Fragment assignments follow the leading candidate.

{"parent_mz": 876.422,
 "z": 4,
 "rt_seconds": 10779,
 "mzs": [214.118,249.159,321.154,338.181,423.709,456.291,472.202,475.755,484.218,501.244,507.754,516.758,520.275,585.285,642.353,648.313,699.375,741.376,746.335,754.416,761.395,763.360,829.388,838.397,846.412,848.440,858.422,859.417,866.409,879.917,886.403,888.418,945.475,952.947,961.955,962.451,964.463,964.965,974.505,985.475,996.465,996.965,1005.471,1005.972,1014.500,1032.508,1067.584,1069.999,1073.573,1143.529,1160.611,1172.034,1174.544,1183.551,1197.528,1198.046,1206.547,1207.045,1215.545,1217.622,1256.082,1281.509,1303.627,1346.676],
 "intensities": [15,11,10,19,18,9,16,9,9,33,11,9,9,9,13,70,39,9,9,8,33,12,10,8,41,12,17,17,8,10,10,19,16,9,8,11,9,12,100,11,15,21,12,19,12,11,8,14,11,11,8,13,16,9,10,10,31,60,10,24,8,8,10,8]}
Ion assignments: 338.181: y2 +YR; 501.244: y3 +Y; 648.313: y4 +F; 761.395: y5 +L; 974.505: y7 +VN; 1073.573: y8 +V; 1160.611: y9 +S; 1217.622: y10 +G; 1346.676: y11 +E; 456.291: b4; 642.353: b6 +GE; 699.375: b7 +G; 846.412: b8 +M(ox); 423.709: b8 2+; 945.475: b9 +V; 1032.508: b10 +S; 516.758: b10 2+; 1303.627: b13 +VGD; 888.418: b17 2+; 961.955: b18 2+ +F; 1005.471: b19 2+ +S; 1143.529: b21 2+ +FE; 1172.034: b22 2+ +G; 1215.545: b23 2+ +S; 321.154: y2-NH3; 484.218: y3-NH3; 829.388: b8-NH3; 1014.500: b10-H2O; 507.754: b10-H2O 2+; 1067.584: b11-CH4SO; 952.947: b18-H2O 2+; 996.465: b19-H2O 2+; 1069.999: b20-H2O 2+; 1206.547: b23-H2O 2+; 1207.045: b23-NH3 2+; 1256.082: b24-H2O 2+; 214.118: internal VN; 962.451: b18 2+ isotope; 996.965: b19-H2O 2+ isotope; 1005.972: b19 2+ isotope
What it could be:
* RISVGEGM(ox)VSVGDFSHTFSFEGSVVNLFYYR [0.99]
Modified residues: oxidation on M8 | Chemical formula: C159H232N40O48S | Calculated monoisotopic mass: 3501.6663 Da | Share of listed intensity explained: 76% | Cleavages seen: 19 of 30 | Measured neutral mass: 3501.659 Da | Order not fixed by the main ion series: R1-V4, G5-E6, V11-D13, F14-T17, V25-N26, Y30-R31

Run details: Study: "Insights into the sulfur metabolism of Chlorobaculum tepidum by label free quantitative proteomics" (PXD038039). Sample organism: Chlorobaculum tepidum TLS. Conditions of this sample: material: whole cell lysate; time: 20 hours post incubation. Digested with trypsin. How were the ions fragmented? By HCD.